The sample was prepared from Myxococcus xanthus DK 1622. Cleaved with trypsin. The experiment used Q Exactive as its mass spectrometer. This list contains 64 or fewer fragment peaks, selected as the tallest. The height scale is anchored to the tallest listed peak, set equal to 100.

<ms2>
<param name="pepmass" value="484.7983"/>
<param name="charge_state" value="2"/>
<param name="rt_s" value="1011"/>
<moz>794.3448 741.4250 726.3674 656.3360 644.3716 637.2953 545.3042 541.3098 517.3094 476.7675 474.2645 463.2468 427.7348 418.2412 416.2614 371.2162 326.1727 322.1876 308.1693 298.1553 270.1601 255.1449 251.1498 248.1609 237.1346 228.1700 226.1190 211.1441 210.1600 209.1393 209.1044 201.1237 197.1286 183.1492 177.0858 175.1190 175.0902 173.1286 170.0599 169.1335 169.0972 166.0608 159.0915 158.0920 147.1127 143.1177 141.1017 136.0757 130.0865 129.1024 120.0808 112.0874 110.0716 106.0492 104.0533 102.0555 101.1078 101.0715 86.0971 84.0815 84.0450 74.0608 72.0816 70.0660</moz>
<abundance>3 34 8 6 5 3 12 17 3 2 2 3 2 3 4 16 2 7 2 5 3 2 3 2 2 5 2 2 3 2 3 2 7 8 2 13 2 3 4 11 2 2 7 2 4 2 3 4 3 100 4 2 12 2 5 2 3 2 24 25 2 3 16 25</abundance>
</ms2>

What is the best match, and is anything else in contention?
#1 KVPVEAVAR (prob. 99%)

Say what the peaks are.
{"immonium P": 70.0660, "immonium V": 72.0816, "immonium E-H2O": 84.0450, "immonium K-NH3": 84.0815, "a1": 101.1078, "immonium E": 102.0555, "immonium R-NH3": 112.0874, "y1-NH3": 158.0920, "y1": 175.1190, "b2-H2O": 210.1600, "b2-NH3": 211.1441, "b2": 228.1700, "internal PVE": 326.1727, "y7²⁺": 371.2162, "y4": 416.2614, "y5": 545.3042, "y6": 644.3716, "y7": 741.4250}

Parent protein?
Class II glutamine amidotransferase domain protein (MXAN_4346, Q1D4A4), residues 156 to 164.

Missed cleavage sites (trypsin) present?
The sequence shows 1: after K1.

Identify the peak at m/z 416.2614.
The ion observed at m/z 416.2614 is y4. It represents the last 4 residues (AVAR), charge 1+.

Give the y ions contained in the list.
y1, y4, y5, y6 and y7.